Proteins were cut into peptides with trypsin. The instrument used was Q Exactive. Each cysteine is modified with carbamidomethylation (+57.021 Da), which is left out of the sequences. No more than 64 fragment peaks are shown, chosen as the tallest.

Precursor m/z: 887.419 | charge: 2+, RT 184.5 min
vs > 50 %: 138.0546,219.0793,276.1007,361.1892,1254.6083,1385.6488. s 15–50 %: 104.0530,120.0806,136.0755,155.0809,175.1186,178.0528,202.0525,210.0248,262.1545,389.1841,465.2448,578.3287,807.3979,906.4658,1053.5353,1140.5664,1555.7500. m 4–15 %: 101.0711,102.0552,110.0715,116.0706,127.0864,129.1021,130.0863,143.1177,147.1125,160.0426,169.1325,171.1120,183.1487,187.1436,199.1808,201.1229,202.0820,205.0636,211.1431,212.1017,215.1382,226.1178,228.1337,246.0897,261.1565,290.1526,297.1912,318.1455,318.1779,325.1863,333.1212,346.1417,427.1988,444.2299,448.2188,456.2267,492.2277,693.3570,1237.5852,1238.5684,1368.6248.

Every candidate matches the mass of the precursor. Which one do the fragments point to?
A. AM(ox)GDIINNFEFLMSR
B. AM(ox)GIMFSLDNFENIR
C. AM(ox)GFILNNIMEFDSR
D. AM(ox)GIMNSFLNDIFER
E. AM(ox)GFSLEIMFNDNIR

D, which is AM(ox)GIMNSFLNDIFER.

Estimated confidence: 0.99
Matched peaks:
E immonium: 102.06
M immonium: 104.05
F immonium: 120.08
internal-GI-CO: 143.12
b2-CH4SO: 155.08
internal-GI: 171.11
y1: 175.12
internal-NS: 202.08
internal-M(ox)G: 205.06
b3-CH4SO: 212.10
b2: 219.08
internal-LN: 228.13
internal-MN: 246.09
b3: 276.10
internal-M(ox)GI: 318.15
b4-CH4SO: 325.19
internal-MNS: 333.12
a4: 361.19
b4: 389.18
b5-CH4SO: 456.23
y7: 906.47
y8: 1053.54
y9: 1140.57
y10-NH3: 1237.59
y10: 1254.61
y11-NH3: 1368.62
y11: 1385.65
y13: 1555.75